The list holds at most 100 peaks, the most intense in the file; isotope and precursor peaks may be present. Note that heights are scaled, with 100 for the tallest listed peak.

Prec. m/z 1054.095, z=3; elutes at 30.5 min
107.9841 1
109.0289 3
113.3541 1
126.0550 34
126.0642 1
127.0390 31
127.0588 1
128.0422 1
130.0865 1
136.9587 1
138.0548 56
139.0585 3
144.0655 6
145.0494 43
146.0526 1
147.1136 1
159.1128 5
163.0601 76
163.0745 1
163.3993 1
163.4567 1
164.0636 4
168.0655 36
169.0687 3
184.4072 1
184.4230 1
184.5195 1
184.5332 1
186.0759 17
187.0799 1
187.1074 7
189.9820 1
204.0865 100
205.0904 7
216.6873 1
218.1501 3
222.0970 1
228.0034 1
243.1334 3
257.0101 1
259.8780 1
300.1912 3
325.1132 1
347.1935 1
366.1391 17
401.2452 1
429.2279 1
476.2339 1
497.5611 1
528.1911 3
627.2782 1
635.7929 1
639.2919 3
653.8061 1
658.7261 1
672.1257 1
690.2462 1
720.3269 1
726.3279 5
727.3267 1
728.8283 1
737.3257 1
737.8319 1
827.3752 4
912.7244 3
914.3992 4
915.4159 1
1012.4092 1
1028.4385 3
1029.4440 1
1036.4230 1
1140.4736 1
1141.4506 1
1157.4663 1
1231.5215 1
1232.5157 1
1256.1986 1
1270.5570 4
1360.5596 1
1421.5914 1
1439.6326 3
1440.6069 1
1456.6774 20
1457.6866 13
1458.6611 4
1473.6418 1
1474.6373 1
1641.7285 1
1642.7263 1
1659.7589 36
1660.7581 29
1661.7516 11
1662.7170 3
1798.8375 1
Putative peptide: SVLEN(HexNAc2Hex8)STSYEEAK selected as M+1 - 90%
Chemical formula: C125H203N17O76 | Intensity explained: 62% | Cleavages seen: 10 of 12 | Observed mass: 3159.263 Da (M+1 peak) | Order not fixed by the main ion series: S1-V2, A12-K13
Ion assignments: 138.0548 -> oxonium HexNAc fragment | 139.0585 -> oxonium HexNAc fragment 13C | 144.0655 -> oxonium HexNAc fragment | 159.1128 -> a2 | 168.0655 -> oxonium HexNAc-2H2O | 169.0687 -> oxonium HexNAc-2H2O 13C | 186.0759 -> oxonium HexNAc-H2O | 187.0799 -> oxonium HexNAc-H2O 13C | 187.1074 -> b2 | 204.0865 -> oxonium HexNAc | 205.0904 -> oxonium HexNAc 13C | 218.1501 -> y2 | 243.1334 -> internal LE | 300.1912 -> b3 | 347.1935 -> y3 | 366.1391 -> oxonium HexHexNAc | 476.2339 -> y4 | 528.1911 -> oxonium Hex2HexNAc | 627.2782 -> y11-NH3^2+ | 635.7929 -> y11^2+ | 639.2919 -> y5 | 726.3279 -> y6 | 727.3267 -> y6 13C | 827.3752 -> y7 | 914.3992 -> y8 | 1028.4385 -> y9 | 1029.4440 -> y9 13C | 1140.4736 -> y10-NH3 | 1270.5570 -> y11 | 1456.6774 -> Y0 | 1457.6866 -> Y0 13C | 1659.7589 -> Y1 | 1660.7581 -> Y1 13C | 1661.7516 -> Y1 13C2

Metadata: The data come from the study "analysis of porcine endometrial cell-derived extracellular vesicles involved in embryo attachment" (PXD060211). The sample was sourced from Sus scrofa domesticus. Conditions of this sample: strain: primary endometrial cells; material: extracellular vesicles from cell culture medium; medium: DMEM without fetal bovine serum. Proteins were proteolysed with trypsin. Data were collected on Q Exactive.